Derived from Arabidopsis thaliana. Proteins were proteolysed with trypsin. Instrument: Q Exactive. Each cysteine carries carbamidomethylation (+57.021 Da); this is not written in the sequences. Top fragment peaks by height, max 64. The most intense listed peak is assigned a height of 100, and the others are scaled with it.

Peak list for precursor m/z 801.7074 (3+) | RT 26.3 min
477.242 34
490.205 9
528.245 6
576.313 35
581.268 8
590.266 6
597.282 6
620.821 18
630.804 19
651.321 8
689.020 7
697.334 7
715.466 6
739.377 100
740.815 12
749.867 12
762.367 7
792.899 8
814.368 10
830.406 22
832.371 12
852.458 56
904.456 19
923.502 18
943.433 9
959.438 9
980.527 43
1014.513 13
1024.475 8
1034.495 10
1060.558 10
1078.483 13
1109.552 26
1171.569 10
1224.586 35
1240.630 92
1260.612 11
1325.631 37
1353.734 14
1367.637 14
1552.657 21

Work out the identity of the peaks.
477.242	y4
490.205	b9 2+
576.313	y5
581.268	b11-H2O 2+
590.266	b11 2+
739.377	y6
740.815	b14 2+
814.368	b8-H2O
832.371	b8
852.458	y7
923.502	y8
980.527	y9
1078.483	b10
1109.552	y10
1224.586	y11
1325.631	y12

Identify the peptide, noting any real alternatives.
ATEDKSAEM(ox)VTDEGAIYVTSNR (near certain, 99%)

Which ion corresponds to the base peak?
The signal at m/z 739.377 is annotated y6: the last 6 residues (YVTSNR), charge 1+.

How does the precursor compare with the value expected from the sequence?
The theoretical m/z is 801.7042, which gives an error of +4.0 ppm.